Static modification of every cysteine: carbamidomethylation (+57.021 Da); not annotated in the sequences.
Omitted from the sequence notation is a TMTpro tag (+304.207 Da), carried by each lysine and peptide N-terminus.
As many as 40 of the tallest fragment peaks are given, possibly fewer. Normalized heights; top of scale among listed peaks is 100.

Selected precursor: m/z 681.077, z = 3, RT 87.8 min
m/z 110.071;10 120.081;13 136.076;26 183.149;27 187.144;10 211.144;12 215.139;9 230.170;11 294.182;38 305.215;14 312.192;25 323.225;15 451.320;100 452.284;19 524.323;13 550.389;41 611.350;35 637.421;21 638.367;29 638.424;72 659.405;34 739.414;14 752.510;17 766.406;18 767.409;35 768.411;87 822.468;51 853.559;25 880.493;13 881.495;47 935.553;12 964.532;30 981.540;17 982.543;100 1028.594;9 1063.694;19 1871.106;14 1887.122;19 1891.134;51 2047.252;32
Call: FANEITPITISVK
Probability: 90%
Formula: C82[13C]14H159N17[15N]4O26
Bond coverage: 5 of 12
Protein match: Acetyl-CoA acetyltransferase, mitochondrial (Acat1, P17764)
Taxon: Rattus norvegicus
Neutral mass: 2040.209 Da
Order not fixed by the main ion series: A2-E4, I5-I10
What each peak is: 451.320 [y1] | 550.389 [y2] | 637.421 [y3] | 452.284 [b1] | 766.406 [b4] | 294.182 [int. ITP-H2O] | 312.192 [int. ITP] | 120.081 [Imm-F] | 305.215 [intact tag]

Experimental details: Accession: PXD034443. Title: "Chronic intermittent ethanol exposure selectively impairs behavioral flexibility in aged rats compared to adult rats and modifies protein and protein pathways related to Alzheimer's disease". The sample comes from Rattus norvegicus. Conditions of this sample: material: hippocampus; time: young adult (8 weeks old at start); tmt mix: ethanol gavage and water gavage rats; fraction: 13. For digestion, trypsin was used. Which instrument? Q Exactive HF.